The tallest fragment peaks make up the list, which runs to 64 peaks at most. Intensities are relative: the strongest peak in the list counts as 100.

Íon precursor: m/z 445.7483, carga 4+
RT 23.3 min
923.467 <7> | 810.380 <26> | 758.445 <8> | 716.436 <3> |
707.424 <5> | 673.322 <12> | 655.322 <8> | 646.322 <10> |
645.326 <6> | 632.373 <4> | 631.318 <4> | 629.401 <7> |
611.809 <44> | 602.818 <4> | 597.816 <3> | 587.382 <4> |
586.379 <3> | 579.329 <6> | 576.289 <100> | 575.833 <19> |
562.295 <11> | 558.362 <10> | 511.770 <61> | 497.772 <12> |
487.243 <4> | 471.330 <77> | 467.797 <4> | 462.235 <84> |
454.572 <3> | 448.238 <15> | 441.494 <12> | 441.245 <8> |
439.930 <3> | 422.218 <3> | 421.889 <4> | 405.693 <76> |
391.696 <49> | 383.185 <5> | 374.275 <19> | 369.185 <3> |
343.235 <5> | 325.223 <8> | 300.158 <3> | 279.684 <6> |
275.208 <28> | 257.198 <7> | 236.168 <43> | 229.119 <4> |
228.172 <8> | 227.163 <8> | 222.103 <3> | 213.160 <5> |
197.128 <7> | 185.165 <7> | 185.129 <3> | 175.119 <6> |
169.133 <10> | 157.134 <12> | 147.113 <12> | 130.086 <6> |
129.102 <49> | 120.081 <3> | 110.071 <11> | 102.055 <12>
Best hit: SRWGWHLVEASPVKK
Assignment confidence: 0.85
Also possible: SRWGWHIVEASPVKK (0.10)
These differ only by I and L, which have the same mass.
Molecular formula: C83H126N24O20
Precursor error: +3.4 ppm
Bonds covered: 11 of 14
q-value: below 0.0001
Protein: PpiC-type peptidyl-prolyl cis-trans isomerase (Amuc_0167, B2ULW7)
Location: 294-308
Species: Akkermansia muciniphila
Residues the ladder does not order: S1-G4
Explained peaks, taking the likeliest candidate:
| m/z | ion |
|---|---|
| 102.06 | imm(E) |
| 110.07 | imm(H) |
| 129.10 | y1-H2O |
| 130.09 | y1-NH3 |
| 147.11 | y1 |
| 169.13 | internal PV-CO |
| 185.17 | internal LV-CO |
| 197.13 | internal PV |
| 213.16 | internal LV |
| 228.17 | internal VK |
| 229.12 | internal VE |
| 236.17 | y4++ |
| 257.20 | y2-H2O |
| 275.21 | y2 |
| 279.68 | y5++ |
| 300.16 | internal VEA |
| 325.22 | internal PVK |
| 374.28 | y3 |
| 405.69 | b6++ |
| 441.25 | parent-H2O++++ |
| 441.49 | parent-NH3++++ |
| 462.24 | b7++ |
| 471.33 | y4 |
| 487.24 | b4 |
| 511.77 | b8++ |
| 558.36 | y5 |
| 576.29 | b9++ |
| 611.81 | b10++ |
| 629.40 | y6 |
| 645.33 | a5 |
| 646.32 | b11-H2O++ |
| 655.32 | b11++ |
| 673.32 | b5 |
| 758.45 | y7 |
| 810.38 | b6 |
| 923.47 | b7 |

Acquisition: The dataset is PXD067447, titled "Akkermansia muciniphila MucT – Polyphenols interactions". Organism(s): Akkermansia muciniphila ATCC BAA-835. enzyme=trypsin. Instrument: Orbitrap Exploris 480; fragmentation: HCD.